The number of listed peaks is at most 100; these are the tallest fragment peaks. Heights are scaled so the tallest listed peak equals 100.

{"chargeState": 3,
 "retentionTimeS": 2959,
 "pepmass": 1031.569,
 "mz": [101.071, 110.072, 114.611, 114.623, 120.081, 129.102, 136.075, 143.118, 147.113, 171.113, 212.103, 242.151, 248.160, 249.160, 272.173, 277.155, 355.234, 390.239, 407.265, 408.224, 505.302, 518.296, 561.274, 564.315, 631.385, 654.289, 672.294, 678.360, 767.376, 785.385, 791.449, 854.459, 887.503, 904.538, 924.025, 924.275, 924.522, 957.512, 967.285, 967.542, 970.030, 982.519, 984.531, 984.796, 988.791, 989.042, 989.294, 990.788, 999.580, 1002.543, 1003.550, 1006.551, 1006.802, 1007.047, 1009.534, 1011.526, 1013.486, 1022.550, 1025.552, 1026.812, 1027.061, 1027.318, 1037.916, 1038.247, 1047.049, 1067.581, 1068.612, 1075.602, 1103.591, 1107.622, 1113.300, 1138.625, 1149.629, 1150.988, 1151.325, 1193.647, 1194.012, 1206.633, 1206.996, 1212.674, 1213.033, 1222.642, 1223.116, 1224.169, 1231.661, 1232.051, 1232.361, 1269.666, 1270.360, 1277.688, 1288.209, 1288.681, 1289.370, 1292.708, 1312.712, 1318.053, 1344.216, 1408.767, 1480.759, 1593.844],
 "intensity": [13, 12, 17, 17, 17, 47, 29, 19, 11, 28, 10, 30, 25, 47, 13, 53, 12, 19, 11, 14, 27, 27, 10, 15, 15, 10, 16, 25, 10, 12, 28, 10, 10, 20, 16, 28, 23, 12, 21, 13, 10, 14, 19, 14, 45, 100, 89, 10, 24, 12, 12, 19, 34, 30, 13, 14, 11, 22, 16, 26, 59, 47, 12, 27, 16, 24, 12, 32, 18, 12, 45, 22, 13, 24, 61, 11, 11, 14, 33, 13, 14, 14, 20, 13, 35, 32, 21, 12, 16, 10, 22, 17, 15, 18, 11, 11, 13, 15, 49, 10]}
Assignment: YLLQIQQLADQGKLPNMAYIINGVNFK (probable)
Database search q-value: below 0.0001
Observed mass: 3091.685 Da
Peak annotations: b2 = 277.155, y13 = 1480.759, y1-H2O = 129.102, a2 = 249.160, y22^2 = 1231.661, immonium Y = 136.075, y7 = 791.449, b4 = 518.296, y6 = 678.360, y9 = 1067.581, y10 = 1138.625, y23^2 = 1288.209, y22-NH3^2 = 1223.116, y8 = 904.538, b3 = 390.239, y20^2 = 1103.591, immonium F = 120.081, y19^2 = 1047.049, precursor-H2O^3 = 1025.552, y25^2 = 1408.767, b5 = 631.385, y5 = 564.315, y22-H2O^2 = 1222.642, y3 = 408.224, y18^2 = 1011.526, immonium Q = 101.071, y11 = 1269.666, LLQ internal = 355.234, y1 = 147.113, b7 = 887.503, y14 = 1593.844

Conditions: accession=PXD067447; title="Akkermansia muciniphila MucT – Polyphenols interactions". Organism: Akkermansia muciniphila ATCC BAA-835. Sample details: strain: MucT (ATCC BAA-835); material: cells; medium: basal medium; treatment: vehicle control; time: 12 h. Digestion was done with trypsin. Fragmentation by HCD; spectra measured on Orbitrap Exploris 480.